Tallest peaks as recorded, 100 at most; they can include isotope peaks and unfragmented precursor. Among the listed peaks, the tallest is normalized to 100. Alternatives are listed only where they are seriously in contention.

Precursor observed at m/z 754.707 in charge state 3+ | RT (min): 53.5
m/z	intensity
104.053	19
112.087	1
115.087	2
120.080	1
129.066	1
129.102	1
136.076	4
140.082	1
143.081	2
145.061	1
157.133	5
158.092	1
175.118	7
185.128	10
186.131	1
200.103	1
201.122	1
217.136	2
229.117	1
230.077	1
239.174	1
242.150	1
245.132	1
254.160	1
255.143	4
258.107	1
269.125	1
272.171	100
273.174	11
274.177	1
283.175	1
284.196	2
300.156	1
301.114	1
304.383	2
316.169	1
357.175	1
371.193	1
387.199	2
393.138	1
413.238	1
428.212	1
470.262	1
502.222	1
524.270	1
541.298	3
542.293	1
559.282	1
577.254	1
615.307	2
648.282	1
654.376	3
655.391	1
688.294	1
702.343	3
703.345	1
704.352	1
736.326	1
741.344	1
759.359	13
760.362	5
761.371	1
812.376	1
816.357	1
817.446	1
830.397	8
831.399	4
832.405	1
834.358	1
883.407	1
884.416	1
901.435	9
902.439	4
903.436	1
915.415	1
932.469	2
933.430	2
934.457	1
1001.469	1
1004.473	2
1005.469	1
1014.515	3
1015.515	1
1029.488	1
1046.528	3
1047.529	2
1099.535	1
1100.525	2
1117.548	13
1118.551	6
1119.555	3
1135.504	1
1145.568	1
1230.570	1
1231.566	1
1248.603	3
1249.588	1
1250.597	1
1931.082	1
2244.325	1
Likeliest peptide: IAVEQLYDNAMIAAGSLDDPR (high)
Monoisotopic mass: 2261.0998 Da | Share of listed intensity explained: 92% | Neutral mass: 2261.099 Da
Fragment assignments: 104.053 -> immonium M, 112.087 -> immonium R-NH3, 115.087 -> AA-CO internal, 129.066 -> AG internal, 136.076 -> immonium Y, 143.081 -> AA internal, 145.061 -> GS internal, 157.133 -> a2, 158.092 -> y1-NH3, 175.118 -> y1, 185.128 -> b2, 186.131 -> b2+i, 200.103 -> AAG internal, 201.122 -> SL internal, 217.136 -> MI-CO internal, 229.117 -> VE internal, 230.077 -> DN internal, 242.150 -> QL internal, 245.132 -> MI internal, 254.160 -> y2-H2O, 255.143 -> y2-NH3, 258.107 -> EQ internal, 272.171 -> y2, 273.174 -> y2+i, 274.177 -> y2+2i, 284.196 -> b3, 300.156 -> AVE internal, 301.114 -> DNA internal, 316.169 -> AMI internal, 357.175 -> VEQ internal, 371.193 -> EQL internal, 387.199 -> y3, 393.138 -> YDN internal, 413.238 -> b4, 428.212 -> AVEQ internal, 470.262 -> VEQL internal, 502.222 -> y4, 524.270 -> b5-NH3, 541.298 -> b5, 615.307 -> y5, 654.376 -> b6, 702.343 -> y6, 703.345 -> y6+i, 704.352 -> y6+2i, 741.344 -> y7-H2O, 759.359 -> y7, 760.362 -> y7+i, 761.371 -> y7+2i, 817.446 -> b7, 830.397 -> y8, 831.399 -> y8+i, 832.405 -> y8+2i, 884.416 -> y9-NH3, 901.435 -> y9, 902.439 -> y9+i, 903.436 -> y9+2i, 932.469 -> b8, 1014.515 -> y10, 1015.515 -> y10+i, 1029.488 -> b9-NH3, 1099.535 -> b10-H2O, 1100.525 -> b10-NH3, 1117.548 -> b10, 1118.551 -> b10+i, 1119.555 -> b10+2i, 1145.568 -> y11, 1230.570 -> b11-H2O, 1231.566 -> b11-NH3, 1248.603 -> b11

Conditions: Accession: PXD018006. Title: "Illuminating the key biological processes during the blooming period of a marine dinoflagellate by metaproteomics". The sample was taken from Prorocentrum donghaiense. The peptides come from proteins digested with trypsin. Acquired on Q Exactive HF with HCD.